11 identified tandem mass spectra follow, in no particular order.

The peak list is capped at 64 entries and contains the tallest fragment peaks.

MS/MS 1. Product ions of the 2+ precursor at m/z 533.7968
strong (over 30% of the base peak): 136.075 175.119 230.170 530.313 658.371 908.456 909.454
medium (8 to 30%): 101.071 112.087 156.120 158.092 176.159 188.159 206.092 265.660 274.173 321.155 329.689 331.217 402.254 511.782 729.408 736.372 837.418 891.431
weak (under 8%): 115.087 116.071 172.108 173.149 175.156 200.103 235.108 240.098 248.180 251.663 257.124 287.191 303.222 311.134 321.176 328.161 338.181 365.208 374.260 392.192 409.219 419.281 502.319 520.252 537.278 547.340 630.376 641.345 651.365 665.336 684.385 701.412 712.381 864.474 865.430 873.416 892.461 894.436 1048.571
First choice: (tmt)-TAQQAYR - 99%
From protein: EF-hand domain-containing protein (NEMVEDRAFT_v1g184535, A7S1I1) | Observed mass: 1065.579 Da
Fragment assignments:
  175.12 y(1)
  338.18 y(2)
  409.22 y(3)
  537.28 y(4)
  665.34 y(5)
  736.37 y(6)
  331.22 b(1)
  402.25 b(2)
  530.31 b(3)
  658.37 b(4)
  729.41 b(5)
  158.09 y(1)-NH3
  321.16 y(2)-NH3
  392.19 y(3)-NH3
  520.25 y(4)-NH3
  641.35 b(4)-NH3
  712.38 b(5)-NH3
  303.22 a(1)
  374.26 a(2)
  502.32 a(3)
  630.38 a(4)
  701.41 a(5)
  172.11 int. AQ-CO
  200.10 int. AQ
  235.11 int. AY
  257.12 int. QQ
  328.16 int. AQQ
  101.07 immonium Q
  112.09 immonium R-NH3
  136.08 immonium Y
  230.17 whole tag

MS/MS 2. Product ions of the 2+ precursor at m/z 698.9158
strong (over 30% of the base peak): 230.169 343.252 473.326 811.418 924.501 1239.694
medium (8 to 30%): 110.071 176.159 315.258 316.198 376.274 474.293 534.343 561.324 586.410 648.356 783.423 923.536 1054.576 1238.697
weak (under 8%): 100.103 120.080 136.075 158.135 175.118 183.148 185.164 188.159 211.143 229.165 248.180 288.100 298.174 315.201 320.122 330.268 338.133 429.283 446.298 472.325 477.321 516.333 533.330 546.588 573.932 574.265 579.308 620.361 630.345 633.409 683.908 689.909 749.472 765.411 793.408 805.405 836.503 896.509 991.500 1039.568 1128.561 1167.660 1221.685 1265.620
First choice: (tmt)-LMSSYLPK(tmt) - 99%
From protein: 26S proteasome non-ATPase regulatory subunit 1 (NEMVEDRAFT_v1g193603, A7SUA4) | Observed mass: 1395.817 Da
Fragment assignments:
  376.27 y(1)
  473.33 y(2)
  586.41 y(3)
  749.47 y(4)
  836.50 y(5)
  923.54 y(6)
  1054.58 y(7)
  343.25 b(1)
  474.29 b(2)
  561.32 b(3)
  648.36 b(4)
  811.42 b(5)
  924.50 b(6)
  630.35 b(4)-H2O
  793.41 b(5)-H2O
  315.26 a(1)
  446.30 a(2)
  533.33 a(3)
  620.36 a(4)
  783.42 a(5)
  896.51 a(6)
  689.91 prec-H2O^2
  183.15 int. LP-CO
  211.14 int. LP
  320.12 int. SSY-H2O
  338.13 int. SSY
  136.08 immonium Y
  230.17 whole tag

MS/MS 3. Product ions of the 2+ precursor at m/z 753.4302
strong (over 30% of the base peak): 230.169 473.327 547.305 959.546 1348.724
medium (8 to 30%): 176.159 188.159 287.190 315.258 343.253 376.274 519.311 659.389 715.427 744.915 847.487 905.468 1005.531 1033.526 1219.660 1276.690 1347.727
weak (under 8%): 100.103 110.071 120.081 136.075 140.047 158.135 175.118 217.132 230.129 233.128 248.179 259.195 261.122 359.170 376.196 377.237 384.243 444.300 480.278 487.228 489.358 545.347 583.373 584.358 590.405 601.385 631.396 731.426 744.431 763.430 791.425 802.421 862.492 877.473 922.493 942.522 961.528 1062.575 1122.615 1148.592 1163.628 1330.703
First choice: (tmt)-GPYPFNQPK(tmt) - 99%
From protein: RNA helicase aquarius (NEMVEDRAFT_v1g172247, A7SMW5) | Observed mass: 1504.846 Da
Fragment assignments:
  376.27 y(1)
  473.33 y(2)
  601.39 y(3)
  715.43 y(4)
  862.49 y(5)
  959.55 y(6)
  480.28 y(6)^2
  1122.62 y(7)
  1219.66 y(8)
  287.19 b(1)
  384.24 b(2)
  547.31 b(3)
  791.43 b(5)
  905.47 b(6)
  1033.53 b(7)
  583.37 y(3)-H2O
  584.36 y(3)-NH3
  942.52 y(6)-NH3
  259.20 a(1)
  519.31 a(3)
  763.43 a(5)
  877.47 a(6)
  1005.53 a(7)
  744.92 prec-NH3^2
  233.13 int. PY-CO
  261.12 int. PY
  359.17 int. PFN
  487.23 int. PFNQ
  120.08 immonium F
  136.08 immonium Y
  230.17 whole tag

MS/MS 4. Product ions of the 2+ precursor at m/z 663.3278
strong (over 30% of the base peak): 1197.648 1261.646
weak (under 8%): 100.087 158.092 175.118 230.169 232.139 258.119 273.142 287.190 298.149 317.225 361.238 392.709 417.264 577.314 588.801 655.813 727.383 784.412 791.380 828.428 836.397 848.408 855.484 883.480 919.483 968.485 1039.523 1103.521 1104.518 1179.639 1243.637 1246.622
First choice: (tmt)-GM(ox)TGAQGVM(ox)GR - 90%
From protein: Uncharacterized protein (NEMVEDRAFT_v1g60560, A7RHL0) | Observed mass: 1324.641 Da
Fragment assignments:
  175.12 y(1)
  232.14 y(2)
  287.19 b(1)
  848.41 b(7)
  158.09 y(1)-NH3
  727.38 y(8)-CH4SO
  828.43 y(9)-CH4SO
  784.41 b(7)-CH4SO
  883.48 b(8)-CH4SO
  230.17 whole tag

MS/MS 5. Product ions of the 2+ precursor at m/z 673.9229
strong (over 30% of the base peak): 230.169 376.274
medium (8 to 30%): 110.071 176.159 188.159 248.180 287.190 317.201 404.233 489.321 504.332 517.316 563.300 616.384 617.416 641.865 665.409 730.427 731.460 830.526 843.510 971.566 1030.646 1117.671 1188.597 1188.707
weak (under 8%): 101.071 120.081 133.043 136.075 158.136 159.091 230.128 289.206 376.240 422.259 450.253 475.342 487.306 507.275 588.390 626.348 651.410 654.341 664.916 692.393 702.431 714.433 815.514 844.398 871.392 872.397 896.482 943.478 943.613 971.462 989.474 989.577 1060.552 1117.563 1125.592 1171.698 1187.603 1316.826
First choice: (tmt)-SSLVNIQK(tmt) - 99%
Observed mass: 1345.831 Da
Fragment assignments:
  376.27 y(1)
  504.33 y(2)
  617.42 y(3)
  731.46 y(4)
  830.53 y(5)
  943.61 y(6)
  1030.65 y(7)
  317.20 b(1)
  404.23 b(2)
  517.32 b(3)
  616.38 b(4)
  730.43 b(5)
  843.51 b(6)
  971.57 b(7)
  487.31 y(2)-NH3
  714.43 y(4)-NH3
  289.21 a(1)
  376.24 a(2)
  489.32 a(3)
  588.39 a(4)
  702.43 a(5)
  815.51 a(6)
  664.92 prec-H2O^2
  665.41 prec-NH3^2
  101.07 immonium Q
  230.17 whole tag

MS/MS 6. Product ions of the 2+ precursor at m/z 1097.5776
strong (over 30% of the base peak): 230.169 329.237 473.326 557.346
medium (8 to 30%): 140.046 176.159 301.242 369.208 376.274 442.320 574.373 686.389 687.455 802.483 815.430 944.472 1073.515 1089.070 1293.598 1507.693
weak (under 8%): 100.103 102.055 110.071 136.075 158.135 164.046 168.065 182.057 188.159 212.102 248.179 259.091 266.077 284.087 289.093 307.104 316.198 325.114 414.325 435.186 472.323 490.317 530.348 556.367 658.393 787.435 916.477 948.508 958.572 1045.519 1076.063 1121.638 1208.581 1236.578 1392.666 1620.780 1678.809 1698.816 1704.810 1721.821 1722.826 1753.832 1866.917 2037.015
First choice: (tmt)-VIDEEEEYGVDITPK(tmt) - 99%
From protein: peptidylprolyl isomerase (NEMVEDRAFT_v1g183679, A7RZA5) | Observed mass: 2193.141 Da
Fragment assignments:
  376.27 y(1)
  473.33 y(2)
  574.37 y(3)
  687.46 y(4)
  802.48 y(5)
  958.57 y(7)
  1121.64 y(8)
  329.24 b(1)
  442.32 b(2)
  557.35 b(3)
  686.39 b(4)
  815.43 b(5)
  944.47 b(6)
  1073.52 b(7)
  1236.58 b(8)
  1293.60 b(9)
  1392.67 b(10)
  1507.69 b(11)
  1620.78 b(12)
  1721.82 b(13)
  556.37 y(3)-H2O
  301.24 a(1)
  414.33 a(2)
  658.39 a(4)
  787.44 a(5)
  916.48 a(6)
  1045.52 a(7)
  1208.58 a(8)
  1089.07 prec-NH3^2
  259.09 int. EE
  435.19 int. YGVD
  102.06 immonium E
  136.08 immonium Y
  230.17 whole tag

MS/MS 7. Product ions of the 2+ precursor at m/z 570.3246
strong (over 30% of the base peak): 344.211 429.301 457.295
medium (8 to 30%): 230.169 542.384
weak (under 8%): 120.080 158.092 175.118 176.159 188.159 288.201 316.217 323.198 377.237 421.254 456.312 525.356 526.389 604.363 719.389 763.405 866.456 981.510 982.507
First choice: (tmt)-FLNDFVR - 90%
From protein: Tectonin beta-propeller repeat-containing protein 1 (NEMVEDRAFT_v1g124861, A7SNH6) | Observed mass: 1138.635 Da
Fragment assignments:
  175.12 y(1)
  421.25 y(3)
  763.41 y(6)
  377.24 b(1)
  604.36 b(3)
  719.39 b(4)
  866.46 b(5)
  158.09 y(1)-NH3
  120.08 immonium F
  230.17 whole tag

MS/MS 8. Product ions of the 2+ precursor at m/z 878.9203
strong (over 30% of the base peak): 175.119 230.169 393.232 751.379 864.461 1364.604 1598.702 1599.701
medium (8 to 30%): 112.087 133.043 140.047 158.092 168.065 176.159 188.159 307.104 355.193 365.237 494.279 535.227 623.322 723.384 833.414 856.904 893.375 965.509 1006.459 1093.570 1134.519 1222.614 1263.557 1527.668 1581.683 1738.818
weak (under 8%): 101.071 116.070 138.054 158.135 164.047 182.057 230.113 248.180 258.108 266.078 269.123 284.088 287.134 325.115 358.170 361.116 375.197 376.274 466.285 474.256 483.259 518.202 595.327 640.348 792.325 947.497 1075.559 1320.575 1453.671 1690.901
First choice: (tmt)-YTEQITQEC(cam)AER - 99%
From protein: Uncharacterized protein (NEMVEDRAFT_v1g202490, A7RUV3) | Observed mass: 1755.826 Da
Fragment assignments:
  175.12 y(1)
  375.20 y(3)
  535.23 y(4)
  792.33 y(6)
  893.38 y(7)
  1006.46 y(8)
  1134.52 y(9)
  1263.56 y(10)
  1364.60 y(11)
  393.23 b(1)
  494.28 b(2)
  623.32 b(3)
  751.38 b(4)
  864.46 b(5)
  965.51 b(6)
  1093.57 b(7)
  1222.61 b(8)
  1453.67 b(10)
  158.09 y(1)-NH3
  287.13 y(2)-NH3
  358.17 y(3)-NH3
  518.20 y(4)-NH3
  947.50 b(6)-H2O
  1075.56 b(7)-H2O
  365.24 a(1)
  466.29 a(2)
  595.33 a(3)
  723.38 a(4)
  230.11 int. TQ
  258.11 int. EQ
  361.12 int. EC(cam)A
  101.07 immonium Q
  112.09 immonium R-NH3
  133.04 immonium C(cam)
  230.17 whole tag

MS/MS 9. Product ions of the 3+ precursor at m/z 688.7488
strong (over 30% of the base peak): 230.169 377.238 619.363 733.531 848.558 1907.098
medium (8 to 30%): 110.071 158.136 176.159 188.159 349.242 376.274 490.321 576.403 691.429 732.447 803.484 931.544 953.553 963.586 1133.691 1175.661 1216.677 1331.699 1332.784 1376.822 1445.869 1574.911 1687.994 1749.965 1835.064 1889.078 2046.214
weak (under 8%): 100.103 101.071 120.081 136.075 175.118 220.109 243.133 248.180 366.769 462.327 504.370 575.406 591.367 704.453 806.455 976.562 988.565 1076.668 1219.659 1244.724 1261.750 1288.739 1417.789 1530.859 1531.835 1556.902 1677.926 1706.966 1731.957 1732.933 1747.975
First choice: (tmt)-FLEIAQGLDDK(tmt)K(tmt) - 99%
From protein: CHAT domain-containing protein (NEMVEDRAFT_v1g247306, A7STE7) | Observed mass: 2063.225 Da
Fragment assignments:
  376.27 y(1)
  733.53 y(2)
  848.56 y(3)
  963.59 y(4)
  1076.67 y(5)
  1133.69 y(6)
  1261.75 y(7)
  1332.78 y(8)
  1445.87 y(9)
  1574.91 y(10)
  1687.99 y(11)
  377.24 b(1)
  490.32 b(2)
  619.36 b(3)
  732.45 b(4)
  803.48 b(5)
  931.54 b(6)
  988.57 b(7)
  1216.68 b(9)
  1331.70 b(10)
  1244.72 y(7)-NH3
  1556.90 y(10)-H2O
  349.24 a(1)
  462.33 a(2)
  591.37 a(3)
  704.45 a(4)
  243.13 int. LE
  101.07 immonium Q
  120.08 immonium F
  230.17 whole tag

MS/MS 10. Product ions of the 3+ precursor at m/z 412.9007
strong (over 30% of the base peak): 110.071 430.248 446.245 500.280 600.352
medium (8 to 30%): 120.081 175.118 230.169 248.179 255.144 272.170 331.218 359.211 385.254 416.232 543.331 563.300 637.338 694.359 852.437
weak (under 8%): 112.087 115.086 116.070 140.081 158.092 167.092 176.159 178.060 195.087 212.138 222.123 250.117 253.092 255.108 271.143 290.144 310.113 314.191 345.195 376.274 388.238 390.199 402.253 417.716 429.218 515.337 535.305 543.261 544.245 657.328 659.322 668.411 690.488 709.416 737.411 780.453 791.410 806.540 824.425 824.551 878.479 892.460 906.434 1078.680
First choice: (tmt)-EALGHDLPR - 99%
From protein: non-specific serine/threonine protein kinase (NEMVEDRAFT_v1g95020, A7RVS7) | Observed mass: 1235.680 Da
Fragment assignments:
  175.12 y(1)
  272.17 y(2)
  385.25 y(3)
  500.28 y(4)
  637.34 y(5)
  694.36 y(6)
  878.48 y(8)
  359.21 b(1)
  430.25 b(2)
  543.33 b(3)
  600.35 b(4)
  737.41 b(5)
  852.44 b(6)
  158.09 y(1)-NH3
  255.14 y(2)-NH3
  417.72 b(6)-H2O^2
  331.22 a(1)
  402.25 a(2)
  515.34 a(3)
  709.42 a(5)
  167.09 int. GH-CO
  195.09 int. GH
  253.09 int. HD
  310.11 int. GHD
  110.07 immonium H
  112.09 immonium R-NH3
  230.17 whole tag

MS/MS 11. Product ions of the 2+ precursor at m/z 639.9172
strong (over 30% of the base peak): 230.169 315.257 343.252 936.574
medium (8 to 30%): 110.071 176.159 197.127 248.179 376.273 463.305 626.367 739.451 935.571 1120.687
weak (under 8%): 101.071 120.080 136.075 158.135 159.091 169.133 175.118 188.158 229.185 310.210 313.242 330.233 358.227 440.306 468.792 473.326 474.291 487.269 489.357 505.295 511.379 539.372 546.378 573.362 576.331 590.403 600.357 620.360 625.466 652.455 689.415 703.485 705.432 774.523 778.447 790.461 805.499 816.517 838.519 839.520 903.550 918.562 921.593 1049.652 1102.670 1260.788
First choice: (tmt)-LPVLYSK(tmt) at M+1 - 90%
Observed mass: 1277.820 Da (M+1 peak)
Fragment assignments:
  376.27 y(1)
  463.31 y(2)
  626.37 y(3)
  739.45 y(4)
  838.52 y(5)
  935.57 y(6)
  343.25 b(1)
  440.31 b(2)
  539.37 b(3)
  652.46 b(4)
  315.26 a(1)
  511.38 a(3)
  310.21 int. PVL
  136.08 immonium Y
  230.17 whole tag
  839.52 y(5)+i
  936.57 y(6)+i
Probable co-eluting peptide: (tmt)-LYNLGIK(tmt) (2+, m/z 639.91): y(2) 489.36, y(3) 546.38, b(3) 620.36, b(5) 790.46, b(6) 903.55

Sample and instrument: The sample is from Nematostella vectensis. The proteins underwent trypsin digestion. Instrument for these spectra: Q Exactive.